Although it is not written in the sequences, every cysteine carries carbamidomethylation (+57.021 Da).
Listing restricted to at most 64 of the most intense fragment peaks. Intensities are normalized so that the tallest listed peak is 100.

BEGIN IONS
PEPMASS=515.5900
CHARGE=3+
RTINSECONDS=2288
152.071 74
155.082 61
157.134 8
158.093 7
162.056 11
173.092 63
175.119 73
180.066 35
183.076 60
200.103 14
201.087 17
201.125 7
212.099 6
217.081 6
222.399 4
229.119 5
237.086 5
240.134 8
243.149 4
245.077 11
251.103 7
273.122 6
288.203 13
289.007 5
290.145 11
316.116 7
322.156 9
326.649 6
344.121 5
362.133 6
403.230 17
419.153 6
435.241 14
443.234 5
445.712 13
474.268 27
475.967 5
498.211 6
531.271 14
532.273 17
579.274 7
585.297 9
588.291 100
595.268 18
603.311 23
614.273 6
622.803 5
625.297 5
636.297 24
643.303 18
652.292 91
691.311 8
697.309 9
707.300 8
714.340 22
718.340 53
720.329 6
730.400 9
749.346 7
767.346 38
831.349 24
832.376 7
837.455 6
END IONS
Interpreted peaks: 175.12 is y1 +R | 290.15 is y2 +D | 403.23 is y3 +I | 474.27 is y4 +A | 603.31 is y5 +E | 718.34 is y6 +D | 643.30 is b5 | 322.16 is b5(2+) | 714.34 is b6 +A | 158.09 is y1-NH3 | 273.12 is y2-NH3 | 585.30 is y5-H2O | 240.13 is b2-H2O | 625.30 is b5-H2O | 697.31 is b6-NH3 | 316.12 is int. DEA
Candidate: KEEQQAIDEAIDR - almost certain
PTMs: none; Elemental formula: C63H105N19O26; Matched intensity: 26%; Species: Cupriavidus metallidurans

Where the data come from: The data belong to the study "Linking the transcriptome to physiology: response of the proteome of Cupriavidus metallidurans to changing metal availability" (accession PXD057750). Source species: Cupriavidus metallidurans CH34. The sample: medium: Tris-buffered mineral salt medium with sodium gluconate. Digest: trypsin. Which instrument and fragmentation? Orbitrap Exploris 480 and HCD.